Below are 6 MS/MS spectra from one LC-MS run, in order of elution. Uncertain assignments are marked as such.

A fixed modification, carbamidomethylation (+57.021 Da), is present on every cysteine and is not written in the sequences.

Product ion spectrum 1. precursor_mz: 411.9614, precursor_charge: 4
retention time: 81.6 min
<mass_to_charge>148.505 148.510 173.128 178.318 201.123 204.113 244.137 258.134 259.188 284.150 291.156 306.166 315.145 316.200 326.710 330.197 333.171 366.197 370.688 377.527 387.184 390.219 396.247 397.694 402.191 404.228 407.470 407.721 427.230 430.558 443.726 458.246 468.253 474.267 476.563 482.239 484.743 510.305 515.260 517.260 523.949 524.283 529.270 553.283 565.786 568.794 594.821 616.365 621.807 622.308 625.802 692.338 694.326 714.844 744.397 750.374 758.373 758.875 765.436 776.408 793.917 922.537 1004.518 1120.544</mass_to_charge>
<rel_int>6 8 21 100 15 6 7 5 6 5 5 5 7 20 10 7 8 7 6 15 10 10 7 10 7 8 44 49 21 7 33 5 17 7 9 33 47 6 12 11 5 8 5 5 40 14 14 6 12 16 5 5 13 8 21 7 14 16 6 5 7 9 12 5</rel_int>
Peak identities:
387.184: y(6) 2+
443.726: y(7) 2+
517.260: y(8) 2+
565.786: y(9) 2+
377.527: y(9) 3+
482.239: y(11) 3+
259.188: z(2)
396.247: z(3)
621.807: z(10) 2+
714.844: z(11) 2+
201.123: b(2)
515.260: b(4)
404.228: c(3)
776.408: c(6)
1004.518: c(8)
694.326: c(11) 2+
758.373: c(12) 2+
173.128: a(2)
622.308: z(10) 2+ iso1
758.875: c(12) 2+ iso1
Proposed peptide: SIWQPFLDDMHKK, probability 99%

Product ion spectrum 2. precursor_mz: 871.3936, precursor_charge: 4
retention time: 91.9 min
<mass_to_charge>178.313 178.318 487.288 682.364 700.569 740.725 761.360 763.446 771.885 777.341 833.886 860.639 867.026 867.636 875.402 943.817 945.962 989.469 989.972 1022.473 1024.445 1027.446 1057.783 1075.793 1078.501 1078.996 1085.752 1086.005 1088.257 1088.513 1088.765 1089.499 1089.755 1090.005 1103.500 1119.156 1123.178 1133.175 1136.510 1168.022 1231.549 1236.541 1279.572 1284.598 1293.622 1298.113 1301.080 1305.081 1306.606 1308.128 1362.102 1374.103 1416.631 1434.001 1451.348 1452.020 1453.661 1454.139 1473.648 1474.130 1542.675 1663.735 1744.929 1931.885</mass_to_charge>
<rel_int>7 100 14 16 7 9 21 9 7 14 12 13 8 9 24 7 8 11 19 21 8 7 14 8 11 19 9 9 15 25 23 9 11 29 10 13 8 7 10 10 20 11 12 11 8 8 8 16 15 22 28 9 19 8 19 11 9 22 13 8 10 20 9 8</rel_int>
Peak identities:
682.364: y(5)
777.341: z(13) 2+
833.886: z(14) 2+
1231.549: z(21) 2+
1305.081: z(22) 2+
1362.102: z(23) 2+
487.288: c(5)
761.360: c(7)
875.402: c(8)
1022.473: c(9)
1279.572: c(11)
1416.631: c(12)
1078.996: c(19) 2+
1136.510: c(20) 2+
1236.541: c(22) 2+
1374.103: c(24) 2+
1473.648: c(26) 2+
Proposed peptide: LLADGCNNFQEHCIAGLEPDAEQM[Oxidation]AQHLER, probability 99%

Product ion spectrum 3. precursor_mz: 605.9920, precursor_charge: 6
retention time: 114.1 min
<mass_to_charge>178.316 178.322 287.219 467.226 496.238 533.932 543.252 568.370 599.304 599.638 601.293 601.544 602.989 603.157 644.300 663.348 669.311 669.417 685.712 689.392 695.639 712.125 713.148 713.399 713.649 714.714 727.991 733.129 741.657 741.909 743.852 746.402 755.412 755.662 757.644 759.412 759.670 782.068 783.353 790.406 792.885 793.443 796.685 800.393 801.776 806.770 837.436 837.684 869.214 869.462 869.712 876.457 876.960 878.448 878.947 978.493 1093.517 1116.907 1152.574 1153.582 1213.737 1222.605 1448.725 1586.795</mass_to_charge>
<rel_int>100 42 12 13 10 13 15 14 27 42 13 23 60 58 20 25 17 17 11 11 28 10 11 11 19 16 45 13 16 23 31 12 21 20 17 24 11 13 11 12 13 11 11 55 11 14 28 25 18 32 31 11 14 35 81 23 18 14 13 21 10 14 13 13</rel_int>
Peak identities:
467.226: y(3)
669.311: z(5)
783.353: z(6)
287.219: c(2)
746.402: c(13) 2+
602.989: prec-H2O 6+
603.157: prec-NH3 6+
Proposed peptide: LRVPYGTLLCVSDKPLHSEIKLPGSANAFYER, probability 60%

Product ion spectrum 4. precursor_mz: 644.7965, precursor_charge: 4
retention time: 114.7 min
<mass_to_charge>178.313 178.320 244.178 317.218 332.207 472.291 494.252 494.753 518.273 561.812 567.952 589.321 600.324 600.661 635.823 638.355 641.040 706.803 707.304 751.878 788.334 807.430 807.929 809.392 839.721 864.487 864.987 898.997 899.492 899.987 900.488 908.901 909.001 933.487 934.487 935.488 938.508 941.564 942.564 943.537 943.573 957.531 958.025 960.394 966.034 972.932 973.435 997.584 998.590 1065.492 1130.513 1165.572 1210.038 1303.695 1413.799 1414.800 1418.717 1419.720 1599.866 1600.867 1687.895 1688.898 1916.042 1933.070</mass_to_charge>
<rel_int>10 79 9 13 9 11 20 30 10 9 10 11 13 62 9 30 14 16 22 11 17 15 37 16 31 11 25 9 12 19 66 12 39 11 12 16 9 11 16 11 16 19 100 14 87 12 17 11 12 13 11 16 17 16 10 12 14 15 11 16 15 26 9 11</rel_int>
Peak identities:
1165.572: z(9)
751.878: z(12) 2+
809.392: z(13) 2+
1130.513: z(18) 2+
960.394: c(7)
706.803: c(11) 2+
788.334: c(12) 2+
908.901: c(14) 2+
972.932: c(15) 2+
1210.038: c(19) 2+
707.304: c(11) 2+ iso1
973.435: c(15) 2+ iso1
Proposed peptide: WNMGWMHDSLHYIQQDPVYR, probability 90%

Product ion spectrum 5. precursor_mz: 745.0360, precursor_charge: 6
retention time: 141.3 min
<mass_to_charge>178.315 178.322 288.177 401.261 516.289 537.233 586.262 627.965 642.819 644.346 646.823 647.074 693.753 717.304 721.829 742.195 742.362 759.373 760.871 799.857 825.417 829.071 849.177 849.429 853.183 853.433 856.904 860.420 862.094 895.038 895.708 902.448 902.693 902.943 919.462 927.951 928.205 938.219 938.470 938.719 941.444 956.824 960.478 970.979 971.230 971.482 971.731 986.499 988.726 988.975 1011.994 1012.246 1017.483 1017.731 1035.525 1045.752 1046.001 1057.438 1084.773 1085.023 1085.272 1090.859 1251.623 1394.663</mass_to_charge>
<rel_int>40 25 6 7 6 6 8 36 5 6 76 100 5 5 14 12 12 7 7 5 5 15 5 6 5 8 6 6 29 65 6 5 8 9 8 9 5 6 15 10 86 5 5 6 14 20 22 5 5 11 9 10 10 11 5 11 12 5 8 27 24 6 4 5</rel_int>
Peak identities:
537.233: y(9) 2+
941.444: y(17) 2+
627.965: y(17) 3+
586.262: z(4)
717.304: z(5)
1057.438: z(9)
799.857: z(14) 2+
829.071: b(22) 3+
862.094: b(23) 3+
288.177: c(2)
401.261: c(3)
516.289: c(4)
644.346: c(5)
759.373: c(6)
860.420: c(7)
760.871: c(12) 2+
1251.623: c(22) 2+
956.824: c(26) 3+
742.195: prec-NH3 6+
742.362: prec-NH3 6+ iso1
Proposed peptide: NRLDQDTSIHWHGIILPANMDGVPGLSFHGIAPDGMYEYK, probability 65%; alternatively NRLDQDTSIHWHGILLPANMDGVPGLSFHGIAPDGMYEYK, probability 20%

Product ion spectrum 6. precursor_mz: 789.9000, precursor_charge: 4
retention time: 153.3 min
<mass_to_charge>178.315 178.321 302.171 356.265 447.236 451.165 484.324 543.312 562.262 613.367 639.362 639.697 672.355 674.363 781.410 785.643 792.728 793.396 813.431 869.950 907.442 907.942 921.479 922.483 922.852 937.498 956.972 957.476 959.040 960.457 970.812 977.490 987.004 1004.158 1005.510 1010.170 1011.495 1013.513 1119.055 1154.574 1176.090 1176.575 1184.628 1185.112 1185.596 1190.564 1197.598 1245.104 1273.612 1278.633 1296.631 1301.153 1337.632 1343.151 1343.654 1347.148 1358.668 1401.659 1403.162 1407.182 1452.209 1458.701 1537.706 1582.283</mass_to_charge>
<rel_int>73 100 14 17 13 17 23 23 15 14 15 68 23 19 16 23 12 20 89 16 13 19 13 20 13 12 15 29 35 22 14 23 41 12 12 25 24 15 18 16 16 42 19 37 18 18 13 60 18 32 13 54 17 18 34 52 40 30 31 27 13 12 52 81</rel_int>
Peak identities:
781.410: y(6)
937.498: y(8)
907.442: y(16) 2+
956.972: y(17) 2+
1013.513: y(18) 2+
1010.170: y(26) 3+
921.479: z(8)
1005.510: z(18) 2+
1337.632: z(23) 2+
1401.659: z(24) 2+
672.355: b(11) 2+
792.728: b(21) 3+
1004.158: b(26) 3+
356.265: c(3)
484.324: c(4)
613.367: c(5)
1119.055: c(19) 2+
1343.151: c(23) 2+
1407.182: c(24) 2+
922.483: z(8)+H
785.643: prec-NH3 4+
907.942: y(16) 2+ iso1
957.476: y(17) 2+ iso1
1343.654: c(23) 2+ iso1
Proposed peptide: KPLQEFCEVLVDYVSAGHFGVYEQLTK, probability 99%

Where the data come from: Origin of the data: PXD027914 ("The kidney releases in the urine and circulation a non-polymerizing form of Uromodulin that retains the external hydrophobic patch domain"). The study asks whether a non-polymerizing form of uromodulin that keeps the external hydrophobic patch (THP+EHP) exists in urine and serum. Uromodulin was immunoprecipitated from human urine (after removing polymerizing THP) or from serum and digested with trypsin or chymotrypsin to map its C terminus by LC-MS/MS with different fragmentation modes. The sample: organism: Homo sapiens; method: Orbitrap Fusion Lumos, trypsin digest, EThcD. Cleaved with trypsin. Precursors were fragmented using EThcD.